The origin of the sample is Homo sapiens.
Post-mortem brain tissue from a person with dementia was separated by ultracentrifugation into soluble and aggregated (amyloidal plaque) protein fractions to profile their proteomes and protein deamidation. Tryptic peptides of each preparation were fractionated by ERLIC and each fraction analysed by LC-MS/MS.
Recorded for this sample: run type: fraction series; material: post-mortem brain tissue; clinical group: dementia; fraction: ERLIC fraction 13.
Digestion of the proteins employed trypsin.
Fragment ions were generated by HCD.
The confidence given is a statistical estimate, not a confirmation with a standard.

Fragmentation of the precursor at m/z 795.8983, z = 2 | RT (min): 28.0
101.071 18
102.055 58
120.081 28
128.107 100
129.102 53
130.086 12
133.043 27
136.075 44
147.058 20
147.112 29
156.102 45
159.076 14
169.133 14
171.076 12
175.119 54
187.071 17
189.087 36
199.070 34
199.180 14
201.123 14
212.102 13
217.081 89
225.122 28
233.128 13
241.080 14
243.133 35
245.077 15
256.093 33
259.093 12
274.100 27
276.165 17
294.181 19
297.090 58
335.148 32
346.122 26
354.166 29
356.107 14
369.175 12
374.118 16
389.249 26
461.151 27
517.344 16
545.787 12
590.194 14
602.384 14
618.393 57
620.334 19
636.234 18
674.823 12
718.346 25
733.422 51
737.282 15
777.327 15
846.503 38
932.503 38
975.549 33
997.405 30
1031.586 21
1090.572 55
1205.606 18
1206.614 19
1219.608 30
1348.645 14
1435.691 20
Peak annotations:
175.119 → y1
276.165 → y2
389.249 → y3
517.344 → y4
618.393 → y5
733.422 → y6
846.503 → y7
975.549 → y8
1090.572 → y9
545.787 → y9++
1219.608 → y10
1348.645 → y11
674.823 → y11++
1435.691 → y12
718.346 → y12++
156.102 → b1
243.133 → b2
225.122 → b2-H2O
354.166 → b3-H2O
128.107 → a1
346.122 → internal SEE
356.107 → internal EED-H2O
374.118 → internal EED
461.151 → internal SEED
102.055 → Imm-E
Suggested sequence: (ac)-ISEEDELDTKLTR
Probability: 99%
PTMs: acetylation on the N-terminus; Formula: C66H111N17O28; Matched intensity: 47%; Backbone bonds with an ion: 12 of 12; Taxon: Homo sapiens; Observed mass: 1589.782 Da; Order taken from the database: none